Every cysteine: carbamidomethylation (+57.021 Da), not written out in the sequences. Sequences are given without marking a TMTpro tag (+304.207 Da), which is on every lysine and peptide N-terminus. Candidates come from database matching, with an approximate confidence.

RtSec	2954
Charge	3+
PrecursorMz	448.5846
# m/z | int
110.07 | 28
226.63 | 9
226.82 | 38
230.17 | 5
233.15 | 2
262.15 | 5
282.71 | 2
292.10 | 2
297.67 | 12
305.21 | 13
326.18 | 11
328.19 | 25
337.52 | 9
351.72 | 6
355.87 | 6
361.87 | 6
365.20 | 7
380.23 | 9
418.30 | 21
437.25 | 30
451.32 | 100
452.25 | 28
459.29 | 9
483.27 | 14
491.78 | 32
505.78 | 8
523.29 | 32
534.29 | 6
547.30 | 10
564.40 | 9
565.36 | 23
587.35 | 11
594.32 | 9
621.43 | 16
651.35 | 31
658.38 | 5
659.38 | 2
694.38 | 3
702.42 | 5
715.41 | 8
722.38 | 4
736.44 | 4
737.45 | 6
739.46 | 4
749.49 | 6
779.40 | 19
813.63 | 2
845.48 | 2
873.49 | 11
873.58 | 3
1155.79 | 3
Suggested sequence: LFHGNHTIT, high, 99%
Modified residues: only the fixed ones; Mass error: +0.1 ppm; Matched intensity: 25%; Bond coverage: 7 of 8; Observed mass: 1342.732 Da
Ions assigned: 110.07 H immonium; 233.15 y2; 305.21 intact tag; 351.72 b3 2+; 380.23 b4 2+; 418.30 b1; 437.25 b5 2+; 505.78 b6 2+; 547.30 b7-H2O 2+; 565.36 b2; 702.42 b3; 873.49 b5
Likely co-fragmented peptide: M[+15.9949]AAGAGIK, charge 3, m/z 448.27; its peaks: 451.32 y1; 523.29 b2; 564.40 y2; 594.32 b3; 621.43 y3; 651.35 b4; 722.38 b5; 749.49 y5; 779.40 b6

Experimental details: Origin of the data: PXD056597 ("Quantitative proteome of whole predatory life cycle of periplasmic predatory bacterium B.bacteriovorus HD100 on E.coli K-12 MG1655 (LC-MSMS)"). Sample source (organism): Bdellovibrio bacteriovorus HD100. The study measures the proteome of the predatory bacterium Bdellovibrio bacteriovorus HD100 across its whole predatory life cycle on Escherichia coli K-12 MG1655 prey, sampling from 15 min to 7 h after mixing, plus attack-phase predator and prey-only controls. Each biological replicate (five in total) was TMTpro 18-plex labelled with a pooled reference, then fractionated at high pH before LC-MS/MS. The sample: strain: HD100 and K-12 MG1655; material: cell pellet; genotype: wild type; medium: Ca/HEPES buffer. The enzyme used for digestion was trypsin. The measurements were made on Orbitrap Fusion Lumos.